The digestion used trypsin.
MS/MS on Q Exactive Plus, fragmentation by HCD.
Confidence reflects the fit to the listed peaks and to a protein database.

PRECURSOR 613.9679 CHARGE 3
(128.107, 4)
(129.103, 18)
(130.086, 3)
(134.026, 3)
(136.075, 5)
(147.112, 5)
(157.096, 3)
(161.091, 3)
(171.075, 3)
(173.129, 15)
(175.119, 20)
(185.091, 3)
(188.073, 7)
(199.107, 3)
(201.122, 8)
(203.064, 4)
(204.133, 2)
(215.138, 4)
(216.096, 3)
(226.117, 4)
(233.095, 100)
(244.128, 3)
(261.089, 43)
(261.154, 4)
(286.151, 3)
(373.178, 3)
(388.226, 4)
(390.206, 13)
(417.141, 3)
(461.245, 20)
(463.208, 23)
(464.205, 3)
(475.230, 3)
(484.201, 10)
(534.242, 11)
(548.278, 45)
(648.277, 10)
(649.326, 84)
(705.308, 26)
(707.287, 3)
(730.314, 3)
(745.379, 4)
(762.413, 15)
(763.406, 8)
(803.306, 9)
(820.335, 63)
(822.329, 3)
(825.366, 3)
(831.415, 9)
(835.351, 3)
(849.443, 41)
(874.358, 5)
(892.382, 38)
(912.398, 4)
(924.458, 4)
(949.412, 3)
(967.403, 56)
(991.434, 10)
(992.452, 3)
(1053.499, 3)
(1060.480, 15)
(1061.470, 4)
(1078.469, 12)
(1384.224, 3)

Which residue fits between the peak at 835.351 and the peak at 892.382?
The step is 57.031; glycine (G) has residue mass 57.021 and matches it.

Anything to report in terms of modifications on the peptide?
No reportable modification.

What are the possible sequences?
{"KSQMSADSGVSLTSASQR": 0.99}

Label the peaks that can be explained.
- y1, 175.119
- y3, 390.206
- y4, 461.245
- y5, 548.278
- y6, 649.326
- y7, 762.413
- y8, 849.443
- b4, 475.230
- b8, 835.351
- b9, 892.382
- b10, 991.434
- b11, 1078.469
- y2-NH3, 286.151
- y3-NH3, 373.178
- y7-NH3, 745.379
- b2-NH3, 199.107
- b7-H2O, 730.314
- b9-H2O, 874.358
- b11-H2O, 1060.480
- b11-NH3, 1061.470
- internal GV-CO, 129.103
- internal GV, 157.096
- internal SL-CO, 173.129
- internal SL, 201.122
- internal DS, 203.064
- internal LT, 215.138
- internal SQ, 216.096
- internal SGV-H2O, 226.117
- internal SGV, 244.128

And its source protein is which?
MAP kinase-activating death domain protein (Madd, Q80U28), residues 1155 to 1172.